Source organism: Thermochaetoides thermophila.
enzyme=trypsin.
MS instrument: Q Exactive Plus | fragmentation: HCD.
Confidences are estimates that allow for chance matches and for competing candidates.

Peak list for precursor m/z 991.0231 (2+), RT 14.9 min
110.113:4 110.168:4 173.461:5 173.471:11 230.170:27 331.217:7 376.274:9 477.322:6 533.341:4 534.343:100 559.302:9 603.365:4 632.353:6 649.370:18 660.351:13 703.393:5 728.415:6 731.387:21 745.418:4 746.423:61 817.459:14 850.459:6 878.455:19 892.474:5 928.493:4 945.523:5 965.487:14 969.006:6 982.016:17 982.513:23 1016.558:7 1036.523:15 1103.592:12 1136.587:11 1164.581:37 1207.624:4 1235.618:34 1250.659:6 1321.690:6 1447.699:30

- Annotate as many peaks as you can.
  534.343 y3
746.423 y5
1164.581 b10
1235.618 b11
1447.699 b13
230.170 tag ion
982.513 p-NH3^2
731.387 b6
878.455 b7
649.370 y4
982.016 p-H2O^2
1036.523 b9
965.487 b8
817.459 y6
660.351 b5
1103.592 y9
1136.587 a10
376.274 y1
559.302 b4
1016.558 y8
331.217 b1
632.353 a5
1250.659 y10
477.322 y2
1321.690 y11
850.459 a7
728.415 y5-H2O
703.393 a6
945.523 y7
1207.624 a11
928.493 y7-NH3

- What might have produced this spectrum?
  [TMT6plex]-TGGNTAFSAQAPN[Deamidated]GTK[TMT6plex], confident